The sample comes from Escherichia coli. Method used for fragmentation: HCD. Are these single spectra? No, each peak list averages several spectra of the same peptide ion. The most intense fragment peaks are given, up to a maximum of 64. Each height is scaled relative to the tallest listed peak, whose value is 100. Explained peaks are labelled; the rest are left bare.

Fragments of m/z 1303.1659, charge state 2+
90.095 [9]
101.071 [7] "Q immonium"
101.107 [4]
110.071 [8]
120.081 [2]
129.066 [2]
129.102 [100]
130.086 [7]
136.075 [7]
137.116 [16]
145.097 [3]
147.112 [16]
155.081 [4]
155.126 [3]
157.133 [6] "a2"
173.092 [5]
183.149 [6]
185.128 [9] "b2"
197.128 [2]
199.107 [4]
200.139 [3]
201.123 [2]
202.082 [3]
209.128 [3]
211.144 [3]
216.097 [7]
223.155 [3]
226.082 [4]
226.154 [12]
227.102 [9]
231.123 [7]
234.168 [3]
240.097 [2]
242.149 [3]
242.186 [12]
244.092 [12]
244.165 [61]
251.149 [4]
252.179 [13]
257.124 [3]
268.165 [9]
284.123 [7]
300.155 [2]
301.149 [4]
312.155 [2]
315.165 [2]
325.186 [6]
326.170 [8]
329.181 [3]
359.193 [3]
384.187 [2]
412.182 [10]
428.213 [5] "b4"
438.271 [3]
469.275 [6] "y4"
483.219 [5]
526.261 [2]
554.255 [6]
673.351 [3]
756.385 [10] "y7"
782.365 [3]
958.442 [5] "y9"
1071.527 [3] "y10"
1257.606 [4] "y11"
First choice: AINEQPLNLGQGIWLSDSAEGNLR[Label:13C(6)15N(4)]
Est. probability: 90%
Elemental formula: C106[13C]6H179N29[15N]4O38 | Matched intensity: 11% | Cleavages seen: 7 of 23 | Source protein: Multiphosphoryl transfer protein (fruB, P69811) | Residues: 189-212 | Order not fixed by the main ion series: A1-I2, N3-E4, Q5-I13, S16-D17, S18-E20, G21-R24